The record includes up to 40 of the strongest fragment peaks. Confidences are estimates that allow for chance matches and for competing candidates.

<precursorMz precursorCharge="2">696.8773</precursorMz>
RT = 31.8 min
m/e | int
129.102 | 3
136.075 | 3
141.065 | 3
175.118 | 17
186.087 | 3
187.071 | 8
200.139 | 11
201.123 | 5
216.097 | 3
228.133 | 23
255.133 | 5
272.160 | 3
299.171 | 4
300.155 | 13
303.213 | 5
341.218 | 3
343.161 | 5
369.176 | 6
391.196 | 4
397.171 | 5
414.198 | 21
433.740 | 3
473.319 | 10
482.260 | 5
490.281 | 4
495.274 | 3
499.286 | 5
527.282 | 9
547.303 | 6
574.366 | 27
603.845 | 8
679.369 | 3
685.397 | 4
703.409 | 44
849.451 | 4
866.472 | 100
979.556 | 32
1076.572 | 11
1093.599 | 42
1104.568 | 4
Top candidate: ADINLYETGLKR (0.99)
Modifications: none
Monoisotopic mass: 1391.7409 Da
Matched intensity: 90%
Bonds covered: 9 of 11
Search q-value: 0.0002
Observed mass: 1391.740 Da
Fragment annotation:
mz,ion
136.075,imm Y
175.118,y1
187.071,b2
200.139,int IN-CO
228.133,int IN
272.160,a3
300.155,b3
303.213,y2
341.218,int INL
343.161,int DIN
391.196,int NLY
397.171,b4-NH3
414.198,b4
433.740,y7++
473.319,y4
490.281,y8++
499.286,a5
527.282,b5
547.303,y9++
574.366,y5
603.845,y10++
685.397,y6-H2O
703.409,y6
849.451,y7-NH3
866.472,y7
979.556,y8
1076.572,y9-NH3
1093.599,y9

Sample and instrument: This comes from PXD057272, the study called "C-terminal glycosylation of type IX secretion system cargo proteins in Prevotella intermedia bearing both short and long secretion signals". The biological material was derived from Prevotella intermedia ATCC 25611 = DSM 20706. Experimental condition: strain: ATCC 25611; medium: brain-heart infusion and tryptic soy broth with hemin, vitamin K and cysteine; time: 24 h growth. The digest was prepared with trypsin. Instrument for these spectra: Orbitrap Fusion Lumos.